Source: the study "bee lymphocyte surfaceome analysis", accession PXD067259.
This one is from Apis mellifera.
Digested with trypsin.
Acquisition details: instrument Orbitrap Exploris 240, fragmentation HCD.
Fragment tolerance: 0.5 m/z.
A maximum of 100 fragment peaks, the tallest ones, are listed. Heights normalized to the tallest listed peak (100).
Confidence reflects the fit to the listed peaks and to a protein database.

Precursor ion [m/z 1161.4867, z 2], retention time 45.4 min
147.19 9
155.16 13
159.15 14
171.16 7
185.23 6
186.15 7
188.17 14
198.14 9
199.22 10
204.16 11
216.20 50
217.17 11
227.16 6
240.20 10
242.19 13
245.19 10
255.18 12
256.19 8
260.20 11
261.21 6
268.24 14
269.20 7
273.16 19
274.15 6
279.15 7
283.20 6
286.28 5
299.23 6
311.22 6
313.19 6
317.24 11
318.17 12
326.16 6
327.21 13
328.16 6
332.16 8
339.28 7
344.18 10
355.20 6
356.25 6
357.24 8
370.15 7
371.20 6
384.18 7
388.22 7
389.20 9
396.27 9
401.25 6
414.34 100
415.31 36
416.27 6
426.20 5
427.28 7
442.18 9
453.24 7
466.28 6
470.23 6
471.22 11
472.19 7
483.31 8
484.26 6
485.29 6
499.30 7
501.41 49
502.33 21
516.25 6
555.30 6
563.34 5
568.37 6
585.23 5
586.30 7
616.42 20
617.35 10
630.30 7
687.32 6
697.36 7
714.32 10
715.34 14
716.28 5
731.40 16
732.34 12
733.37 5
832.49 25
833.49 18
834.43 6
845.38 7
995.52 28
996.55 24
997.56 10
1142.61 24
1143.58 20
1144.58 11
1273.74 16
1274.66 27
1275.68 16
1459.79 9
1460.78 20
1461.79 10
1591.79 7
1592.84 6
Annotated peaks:
mz,ion
147.19,y1
159.15,immonium W
188.17,a2
198.14,b2-H2O
199.22,b2-NH3
216.20,b2
242.19,y2-H2O
245.19,a3
255.18,b3-H2O
260.20,y2
273.16,b3
299.23,y3-H2O
317.24,y3
326.16,b4-H2O
327.21,b4-NH3
344.18,b4
384.18,b5-NH3
396.27,y4-H2O
401.25,b5
414.34,y4
415.31,y4 isotope
470.23,b6-H2O
471.22,b6-NH3
483.31,y5-H2O
501.41,y5
502.33,y5 isotope
585.23,b7-H2O
586.30,b7-NH3
616.42,y6
617.35,y6 isotope
714.32,b8-H2O
715.34,b8-NH3
716.28,b8-NH3 isotope
731.40,y7
732.34,b8
733.37,b8 isotope
832.49,y8
833.49,y8 isotope
845.38,b9-H2O
995.52,y9
1142.61,y10
1143.58,y10 isotope
1273.74,y11
1459.79,y12
1591.79,b14
1592.84,b14 isotope
Leading candidate: NTGAGSDEMWMFYTDDSPGIK (99%)
PTMs: none | Elemental formula: C100H144N24O36S2 | Explained intensity: 62% | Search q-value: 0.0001 | From protein: Protein transport protein Sec61 subunit beta (724188, A0A7M7G6V6) | Residues: 45-65 | Precursor neutral mass: 2320.959 Da | Order taken from the database: N1-T2, S6-E8